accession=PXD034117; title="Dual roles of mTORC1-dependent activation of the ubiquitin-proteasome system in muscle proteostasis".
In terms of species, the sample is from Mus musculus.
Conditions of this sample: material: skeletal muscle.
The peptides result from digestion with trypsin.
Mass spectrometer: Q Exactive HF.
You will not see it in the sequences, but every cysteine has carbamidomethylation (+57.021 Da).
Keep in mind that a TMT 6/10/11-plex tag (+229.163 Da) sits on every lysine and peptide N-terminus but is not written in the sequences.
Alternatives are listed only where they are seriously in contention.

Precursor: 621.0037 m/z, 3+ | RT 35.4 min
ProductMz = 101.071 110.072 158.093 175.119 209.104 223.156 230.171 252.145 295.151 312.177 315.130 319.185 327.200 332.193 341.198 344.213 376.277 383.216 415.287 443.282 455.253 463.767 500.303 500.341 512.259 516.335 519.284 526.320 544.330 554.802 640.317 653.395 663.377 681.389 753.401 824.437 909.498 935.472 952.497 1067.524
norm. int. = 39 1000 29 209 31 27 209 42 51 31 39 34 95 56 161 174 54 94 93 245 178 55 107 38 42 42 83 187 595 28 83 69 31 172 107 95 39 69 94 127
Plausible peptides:
1) NVTHIDQALQEAHR: 99%
Mods: only the fixed ones; Chemical formula: C76[13C]4H130N25[15N]O25; Calculated mass: 1859.9805 Da; Matched intensity: 91%; Backbone bonds with an ion: 13 of 13; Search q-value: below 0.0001; From protein: 2-methoxy-6-polyprenyl-1,4-benzoquinol methylase, mitochondrial (Coq5, Q9CXI0); Taxon: Mus musculus
Matched peaks: y1 = 175.119 | y2 = 312.177 | y3 = 383.216 | y4 = 512.259 | y5 = 640.317 | y6 = 753.401 | y7 = 824.437 | y8 = 952.497 | y9 = 1067.524 | b1 = 344.213 | b2 = 443.282 | b3 = 544.330 | b4 = 681.389 | b4^2 = 341.198 | b6 = 909.498 | b6^2 = 455.253 | b7^2 = 519.284 | b8^2 = 554.802 | y1-NH3 = 158.093 | y2-NH3 = 295.151 | y8-NH3 = 935.472 | b3-H2O = 526.320 | b4-H2O = 663.377 | b4-H2O^2 = 332.193 | a2 = 415.287 | a3 = 516.335 | a4 = 653.395 | int AH = 209.104 | int DQA = 315.130 | Imm-Q = 101.071 | Imm-H = 110.072 | intact tag = 230.171